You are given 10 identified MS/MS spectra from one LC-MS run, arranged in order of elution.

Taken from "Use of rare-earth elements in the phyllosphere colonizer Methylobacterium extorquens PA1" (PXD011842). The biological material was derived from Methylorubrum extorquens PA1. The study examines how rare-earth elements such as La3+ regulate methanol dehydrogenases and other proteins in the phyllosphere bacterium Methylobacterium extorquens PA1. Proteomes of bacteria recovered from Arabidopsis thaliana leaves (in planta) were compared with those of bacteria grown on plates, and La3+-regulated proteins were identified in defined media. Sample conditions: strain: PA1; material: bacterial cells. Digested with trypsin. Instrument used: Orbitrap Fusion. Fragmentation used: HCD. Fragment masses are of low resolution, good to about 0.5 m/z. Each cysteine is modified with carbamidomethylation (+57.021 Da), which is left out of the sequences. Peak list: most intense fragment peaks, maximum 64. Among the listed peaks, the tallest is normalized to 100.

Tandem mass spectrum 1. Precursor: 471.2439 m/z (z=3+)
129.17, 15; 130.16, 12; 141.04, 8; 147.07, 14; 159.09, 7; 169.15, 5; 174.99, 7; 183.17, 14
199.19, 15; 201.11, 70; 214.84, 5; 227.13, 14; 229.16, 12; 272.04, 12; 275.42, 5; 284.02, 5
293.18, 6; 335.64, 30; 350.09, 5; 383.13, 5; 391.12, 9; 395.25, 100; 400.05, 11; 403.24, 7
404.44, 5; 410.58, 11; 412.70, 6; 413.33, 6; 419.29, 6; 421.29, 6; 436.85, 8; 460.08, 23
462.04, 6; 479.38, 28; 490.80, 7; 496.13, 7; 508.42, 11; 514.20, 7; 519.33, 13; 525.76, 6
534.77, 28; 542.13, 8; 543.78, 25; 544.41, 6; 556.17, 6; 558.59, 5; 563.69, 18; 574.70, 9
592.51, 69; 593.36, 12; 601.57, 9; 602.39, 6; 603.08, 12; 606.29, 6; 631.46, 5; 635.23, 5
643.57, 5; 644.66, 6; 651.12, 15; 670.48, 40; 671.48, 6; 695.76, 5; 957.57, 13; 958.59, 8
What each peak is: y1 147.07, y7 670.48, y7^2+ 335.64, y10 957.57, y10^2+ 479.38, y11^2+ 543.78, y12^2+ 592.51, y12^3+ 395.25, b2 229.16, y1-H2O 129.17, y11-H2O^2+ 534.77, a2 201.11, y7 isotope 671.48, y10 isotope 958.59
Top candidate: DLPEGTEPGRGGVK 0.90
Molecular formula: C59H98N18O22
Calculated monoisotopic mass: 1410.7103 Da
Matched intensity: 52%

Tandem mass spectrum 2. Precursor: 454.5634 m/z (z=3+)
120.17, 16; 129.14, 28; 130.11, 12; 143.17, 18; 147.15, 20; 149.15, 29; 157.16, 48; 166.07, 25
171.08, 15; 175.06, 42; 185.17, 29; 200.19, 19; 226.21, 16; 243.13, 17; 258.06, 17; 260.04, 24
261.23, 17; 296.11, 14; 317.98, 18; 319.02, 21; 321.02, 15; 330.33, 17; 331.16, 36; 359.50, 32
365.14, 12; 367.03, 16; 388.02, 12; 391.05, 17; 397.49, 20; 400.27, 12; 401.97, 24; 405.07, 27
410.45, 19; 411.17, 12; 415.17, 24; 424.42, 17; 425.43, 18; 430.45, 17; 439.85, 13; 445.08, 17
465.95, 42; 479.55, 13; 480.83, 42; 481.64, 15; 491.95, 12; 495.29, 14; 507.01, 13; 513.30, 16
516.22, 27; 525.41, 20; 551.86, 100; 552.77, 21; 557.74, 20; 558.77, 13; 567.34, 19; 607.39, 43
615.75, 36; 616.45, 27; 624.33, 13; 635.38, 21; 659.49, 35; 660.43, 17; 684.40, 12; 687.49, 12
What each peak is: y1 175.06, y2 331.16, y7^2+ 415.17, y8^2+ 480.83, y10^2+ 551.86, y11^2+ 615.75, b2 260.04
Top candidate: MQAAMQAAIDRR 0.99
Molecular formula: C54H96N20O17S2
Calculated monoisotopic mass: 1360.6704 Da
Matched intensity: 21%

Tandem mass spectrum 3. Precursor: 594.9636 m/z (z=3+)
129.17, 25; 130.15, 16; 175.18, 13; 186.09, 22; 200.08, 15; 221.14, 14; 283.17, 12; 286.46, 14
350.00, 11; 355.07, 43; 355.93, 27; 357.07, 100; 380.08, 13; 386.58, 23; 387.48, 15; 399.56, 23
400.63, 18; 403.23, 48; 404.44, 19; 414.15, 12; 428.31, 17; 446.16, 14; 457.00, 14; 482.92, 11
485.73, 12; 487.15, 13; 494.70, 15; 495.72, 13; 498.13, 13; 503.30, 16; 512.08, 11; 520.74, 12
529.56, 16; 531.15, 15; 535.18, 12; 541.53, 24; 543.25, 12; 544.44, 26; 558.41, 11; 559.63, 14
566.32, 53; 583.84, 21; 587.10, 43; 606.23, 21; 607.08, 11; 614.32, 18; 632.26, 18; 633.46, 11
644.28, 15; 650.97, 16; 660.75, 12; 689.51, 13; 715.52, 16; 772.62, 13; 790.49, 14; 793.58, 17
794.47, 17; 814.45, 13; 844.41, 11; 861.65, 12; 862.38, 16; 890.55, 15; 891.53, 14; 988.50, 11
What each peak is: y4 403.23, y5 566.32, y7 793.58, b5 632.26, b6 689.51, b7 790.49, b5-H2O 614.32
Top candidate: FREAQGTAENLYGQAK 0.90
Molecular formula: C77H119N23O26
Calculated monoisotopic mass: 1781.8697 Da
Matched intensity: 15%

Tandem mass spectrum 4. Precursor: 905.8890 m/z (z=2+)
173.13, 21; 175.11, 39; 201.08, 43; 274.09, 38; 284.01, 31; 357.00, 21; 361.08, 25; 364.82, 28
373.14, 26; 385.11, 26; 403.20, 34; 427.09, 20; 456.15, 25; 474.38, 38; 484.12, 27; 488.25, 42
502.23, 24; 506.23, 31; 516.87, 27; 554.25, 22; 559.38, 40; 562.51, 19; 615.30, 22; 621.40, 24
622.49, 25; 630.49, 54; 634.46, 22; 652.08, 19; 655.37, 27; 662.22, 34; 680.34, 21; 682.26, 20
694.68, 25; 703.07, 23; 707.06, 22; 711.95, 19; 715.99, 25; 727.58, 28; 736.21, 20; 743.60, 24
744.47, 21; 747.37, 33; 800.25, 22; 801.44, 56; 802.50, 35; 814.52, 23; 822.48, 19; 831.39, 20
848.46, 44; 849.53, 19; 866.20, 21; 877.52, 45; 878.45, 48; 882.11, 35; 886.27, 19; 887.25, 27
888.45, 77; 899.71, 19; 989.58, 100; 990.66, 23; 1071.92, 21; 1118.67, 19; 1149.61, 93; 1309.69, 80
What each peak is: y1 175.11, y2 274.09, y3 373.14, y4 488.25, y5 559.38, y6 630.49, y8 801.44, y9 888.45, y10 989.58, y11 1149.61, y12 1309.69, y12^2+ 655.37, b2 201.08, b4 403.20, b5 502.23, b6 662.22, b4-H2O 385.11, b5-H2O 484.12, a2 173.13, y8 isotope 802.50, y10 isotope 990.66
Top candidate: AESDVCCTSGNAADVVR 0.99
Molecular formula: C69H115N23O30S2
Calculated monoisotopic mass: 1809.7622 Da
Matched intensity: 46%

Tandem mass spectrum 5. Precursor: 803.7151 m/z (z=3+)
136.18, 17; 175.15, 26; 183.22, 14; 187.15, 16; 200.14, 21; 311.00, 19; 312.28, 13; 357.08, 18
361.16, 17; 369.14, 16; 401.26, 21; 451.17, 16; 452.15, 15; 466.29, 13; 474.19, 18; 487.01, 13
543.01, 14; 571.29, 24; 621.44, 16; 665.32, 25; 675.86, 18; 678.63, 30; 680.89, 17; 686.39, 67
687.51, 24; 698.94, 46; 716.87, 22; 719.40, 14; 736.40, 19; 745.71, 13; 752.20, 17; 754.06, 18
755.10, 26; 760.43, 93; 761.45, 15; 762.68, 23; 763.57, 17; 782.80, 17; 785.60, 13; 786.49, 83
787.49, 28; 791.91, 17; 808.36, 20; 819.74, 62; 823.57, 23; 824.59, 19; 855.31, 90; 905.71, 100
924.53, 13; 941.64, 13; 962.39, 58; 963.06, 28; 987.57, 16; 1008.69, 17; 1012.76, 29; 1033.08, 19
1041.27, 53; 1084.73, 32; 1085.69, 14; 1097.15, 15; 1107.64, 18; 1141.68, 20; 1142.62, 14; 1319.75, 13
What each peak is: y1 175.15, y3 361.16, y4 474.19, y6 686.39, y7 823.57, y12^2+ 698.94, y14^2+ 819.74, y15^2+ 855.31, y16^2+ 905.71, y17^2+ 962.39, y18^2+ 1012.76, y19^2+ 1041.27, y5-H2O 571.29, b4-NH3 369.14, y6 isotope 687.51
Top candidate: EAQGTLTALQSENENHPDIADR 0.99
Molecular formula: C98H157N31O40
Calculated monoisotopic mass: 2408.1204 Da
Matched intensity: 39%

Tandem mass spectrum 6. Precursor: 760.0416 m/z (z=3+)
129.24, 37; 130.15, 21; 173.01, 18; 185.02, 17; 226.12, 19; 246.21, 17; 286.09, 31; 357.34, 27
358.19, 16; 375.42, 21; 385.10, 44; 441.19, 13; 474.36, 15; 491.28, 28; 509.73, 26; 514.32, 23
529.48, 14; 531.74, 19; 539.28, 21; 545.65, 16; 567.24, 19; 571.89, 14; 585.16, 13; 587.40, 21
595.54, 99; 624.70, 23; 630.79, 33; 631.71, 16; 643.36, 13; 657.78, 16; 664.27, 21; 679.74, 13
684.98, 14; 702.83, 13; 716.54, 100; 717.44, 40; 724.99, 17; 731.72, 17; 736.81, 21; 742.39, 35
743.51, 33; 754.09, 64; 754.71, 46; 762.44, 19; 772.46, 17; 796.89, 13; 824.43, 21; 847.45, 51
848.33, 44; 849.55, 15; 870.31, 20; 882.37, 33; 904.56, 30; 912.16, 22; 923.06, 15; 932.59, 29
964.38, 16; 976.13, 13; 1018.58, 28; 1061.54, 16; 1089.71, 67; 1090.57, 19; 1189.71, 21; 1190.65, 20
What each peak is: y5 491.28, y5^2+ 246.21, y11 1189.71, y11^2+ 595.54, y12^2+ 630.79, y14^2+ 716.54, y16^2+ 824.43, y17^2+ 882.37, b7 847.45, b8 904.56, b9 1018.58, b10^2+ 545.65, b12^2+ 657.78, b14^2+ 772.46, y1-H2O 129.24, a3 375.42, precursor-H2O^3+ 754.09
Top candidate: VFRIDTDGNAPKDNPFTGGEK 0.99
Molecular formula: C99H152N28O34
Calculated monoisotopic mass: 2277.1026 Da
Matched intensity: 38%

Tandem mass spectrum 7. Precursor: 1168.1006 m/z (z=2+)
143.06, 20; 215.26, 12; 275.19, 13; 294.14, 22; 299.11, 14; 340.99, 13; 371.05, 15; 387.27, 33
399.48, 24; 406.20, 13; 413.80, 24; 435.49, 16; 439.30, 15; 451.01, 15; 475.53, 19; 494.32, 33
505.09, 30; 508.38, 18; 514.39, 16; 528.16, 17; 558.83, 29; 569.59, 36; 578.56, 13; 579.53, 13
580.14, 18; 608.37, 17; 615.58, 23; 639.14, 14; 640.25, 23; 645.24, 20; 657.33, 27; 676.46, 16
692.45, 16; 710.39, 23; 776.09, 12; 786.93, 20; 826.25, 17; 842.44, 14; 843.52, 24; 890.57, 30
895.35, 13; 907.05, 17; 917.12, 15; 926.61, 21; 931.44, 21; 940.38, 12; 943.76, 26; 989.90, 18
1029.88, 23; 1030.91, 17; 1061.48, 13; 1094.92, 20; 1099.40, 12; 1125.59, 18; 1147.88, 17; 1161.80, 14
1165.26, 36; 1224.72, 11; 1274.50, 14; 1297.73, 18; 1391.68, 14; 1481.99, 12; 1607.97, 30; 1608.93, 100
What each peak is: y2 294.14, y4 494.32, y7 843.52, y11 1224.72, y15 1607.97, b7 657.33, b7-NH3 640.25, b8-H2O 710.39
Top candidate: AQLGTDAAPASQAPVNTTFTVFK 0.90
Molecular formula: C104H163N27O34
Calculated monoisotopic mass: 2334.1856 Da
Matched intensity: 15%

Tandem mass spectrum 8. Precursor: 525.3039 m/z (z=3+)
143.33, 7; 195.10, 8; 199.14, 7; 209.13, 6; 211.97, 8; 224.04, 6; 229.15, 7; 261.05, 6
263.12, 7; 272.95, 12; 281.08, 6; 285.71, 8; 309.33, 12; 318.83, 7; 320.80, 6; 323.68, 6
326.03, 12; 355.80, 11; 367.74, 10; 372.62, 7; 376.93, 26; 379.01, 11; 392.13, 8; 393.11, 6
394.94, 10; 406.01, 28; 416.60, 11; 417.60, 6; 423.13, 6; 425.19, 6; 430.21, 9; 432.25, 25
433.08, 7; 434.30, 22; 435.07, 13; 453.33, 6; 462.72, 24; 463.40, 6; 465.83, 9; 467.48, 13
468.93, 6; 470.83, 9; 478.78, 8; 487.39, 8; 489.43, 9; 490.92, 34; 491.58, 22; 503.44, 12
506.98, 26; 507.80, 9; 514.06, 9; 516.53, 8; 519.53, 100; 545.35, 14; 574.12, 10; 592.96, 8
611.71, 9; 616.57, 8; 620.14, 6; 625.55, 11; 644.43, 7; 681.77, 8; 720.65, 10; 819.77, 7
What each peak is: y4 432.25, y5 545.35, y6 616.57, b9-H2O^2+ 470.83, precursor-H2O^3+ 519.53, y4 isotope 433.08
Top candidate: TLADLAPYLALGVTR 0.90
Molecular formula: C72H120N18O21
Calculated monoisotopic mass: 1572.8875 Da
Matched intensity: 21%

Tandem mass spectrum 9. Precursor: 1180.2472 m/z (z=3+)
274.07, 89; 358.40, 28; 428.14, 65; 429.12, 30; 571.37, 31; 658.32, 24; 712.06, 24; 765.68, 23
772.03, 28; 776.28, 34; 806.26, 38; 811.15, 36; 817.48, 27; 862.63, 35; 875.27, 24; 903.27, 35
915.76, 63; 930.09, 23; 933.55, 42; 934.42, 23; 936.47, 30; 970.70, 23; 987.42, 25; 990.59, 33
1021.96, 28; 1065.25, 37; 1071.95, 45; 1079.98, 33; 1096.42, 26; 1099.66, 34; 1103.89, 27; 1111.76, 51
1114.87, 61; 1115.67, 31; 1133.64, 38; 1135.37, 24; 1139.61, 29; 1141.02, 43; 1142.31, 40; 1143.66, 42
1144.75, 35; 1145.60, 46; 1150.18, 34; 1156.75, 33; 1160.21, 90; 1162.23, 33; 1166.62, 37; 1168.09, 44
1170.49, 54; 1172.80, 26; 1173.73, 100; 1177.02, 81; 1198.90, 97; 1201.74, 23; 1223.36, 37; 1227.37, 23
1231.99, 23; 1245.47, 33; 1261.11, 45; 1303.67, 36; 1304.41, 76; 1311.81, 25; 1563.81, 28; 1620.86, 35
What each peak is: y2 274.07, y14 1563.81, y15 1620.86, y15^2+ 811.15, y20^2+ 1114.87, y21^2+ 1150.18, y22^2+ 1198.90, y24^2+ 1303.67, y31^3+ 1156.75, b4 428.14, b8 933.55, b10 1143.66, b12 1311.81, y7-NH3 817.48, b8 isotope 934.42, b10 isotope 1144.75
Top candidate: ALKDWGFDPIPAPFLSYGPFGGSFHCATLDVR 0.90
Molecular formula: C167H236N40O44S
Calculated monoisotopic mass: 3537.7180 Da
Matched intensity: 28%

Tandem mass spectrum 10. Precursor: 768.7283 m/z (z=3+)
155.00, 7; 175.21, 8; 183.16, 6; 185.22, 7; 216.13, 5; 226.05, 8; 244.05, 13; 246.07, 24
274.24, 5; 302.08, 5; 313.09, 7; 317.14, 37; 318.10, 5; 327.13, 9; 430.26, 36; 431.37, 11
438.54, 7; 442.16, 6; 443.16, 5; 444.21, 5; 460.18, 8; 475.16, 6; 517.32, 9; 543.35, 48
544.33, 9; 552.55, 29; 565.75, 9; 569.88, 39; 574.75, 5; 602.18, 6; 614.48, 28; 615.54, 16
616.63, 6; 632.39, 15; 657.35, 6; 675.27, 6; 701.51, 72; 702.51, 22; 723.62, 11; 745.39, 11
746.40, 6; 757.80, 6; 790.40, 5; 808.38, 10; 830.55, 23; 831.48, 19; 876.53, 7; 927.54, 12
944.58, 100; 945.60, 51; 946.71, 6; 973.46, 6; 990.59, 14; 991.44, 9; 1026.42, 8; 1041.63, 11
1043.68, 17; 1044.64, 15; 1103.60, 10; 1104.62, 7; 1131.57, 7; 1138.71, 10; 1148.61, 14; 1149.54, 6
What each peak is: y1 175.21, y2 246.07, y3 317.14, y4 430.26, y5 543.35, y6 614.48, y7 701.51, y8 830.55, y9 944.58, y10 1043.68, b4 313.09, b5 460.18, b8 675.27, b9 790.40, b12 1148.61, b12^2+ 574.75, y9-NH3 927.54, y11-H2O 1138.71, y11-H2O^2+ 569.88, b8-H2O 657.35, b12-NH3 1131.57, b12-H2O^2+ 565.75, y4 isotope 431.37, y5 isotope 544.33, y7 isotope 702.51, y9 isotope 945.60, b12 isotope 1149.54
Top candidate: GTPGFSGADLMNLVNESALLAAR 0.99
Molecular formula: C99H162N28O33S
Calculated monoisotopic mass: 2303.1580 Da
Matched intensity: 65%